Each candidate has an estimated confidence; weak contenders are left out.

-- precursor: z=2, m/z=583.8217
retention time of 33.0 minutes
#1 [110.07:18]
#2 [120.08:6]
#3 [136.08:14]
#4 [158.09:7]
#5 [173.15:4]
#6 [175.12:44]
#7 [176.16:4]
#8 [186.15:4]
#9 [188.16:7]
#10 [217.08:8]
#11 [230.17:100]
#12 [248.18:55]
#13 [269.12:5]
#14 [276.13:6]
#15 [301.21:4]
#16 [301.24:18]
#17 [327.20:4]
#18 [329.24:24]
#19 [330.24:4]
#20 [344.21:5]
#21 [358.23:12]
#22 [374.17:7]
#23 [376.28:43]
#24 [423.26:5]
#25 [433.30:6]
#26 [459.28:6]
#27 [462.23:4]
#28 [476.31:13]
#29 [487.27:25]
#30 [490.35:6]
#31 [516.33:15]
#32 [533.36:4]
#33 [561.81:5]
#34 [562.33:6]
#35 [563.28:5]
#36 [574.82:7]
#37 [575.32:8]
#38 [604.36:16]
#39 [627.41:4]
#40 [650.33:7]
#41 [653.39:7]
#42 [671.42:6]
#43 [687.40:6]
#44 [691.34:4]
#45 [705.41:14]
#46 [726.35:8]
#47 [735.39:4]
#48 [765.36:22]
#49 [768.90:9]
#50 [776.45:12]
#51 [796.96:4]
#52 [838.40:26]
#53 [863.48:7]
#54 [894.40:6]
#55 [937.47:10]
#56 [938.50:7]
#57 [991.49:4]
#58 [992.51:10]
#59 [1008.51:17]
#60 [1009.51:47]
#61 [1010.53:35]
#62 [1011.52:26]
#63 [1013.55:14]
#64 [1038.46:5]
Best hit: [TMT6plex]-VFQTASER - 99%
Modifications: a TMT 6/10/11-plex tag on the N-terminus; Calculated monoisotopic mass: 1165.6294 Da; Error: -0.5 ppm; Matched intensity: 38%; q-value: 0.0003; Observed mass: 1165.629 Da; Order not shown by the fragments: none
Peak labels:
m/z 120.08: F immonium
m/z 158.09: y1-NH3
m/z 175.12: y1
m/z 230.17: tag ion
m/z 301.24: a1
m/z 329.24: b1
m/z 374.17: y3-NH3
m/z 462.23: y4
m/z 476.31: b2
m/z 563.28: y5
m/z 574.82: prec-H2O^2
m/z 575.32: prec-H2O^2+i
m/z 604.36: b3
m/z 687.40: b4-H2O
m/z 691.34: y6
m/z 705.41: b4
m/z 776.45: b5
m/z 838.40: y7
m/z 863.48: b6

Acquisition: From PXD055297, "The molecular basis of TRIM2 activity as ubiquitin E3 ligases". Organisms in this study: Homo sapiens and Mus musculus. Sample conditions: method: TMT isobaric labelling, high pH reversed-phase fractionation, nanoLC-MS/MS DDA; fraction: fraction 11. The proteins underwent trypsin digestion. Which fragmentation method? HCD.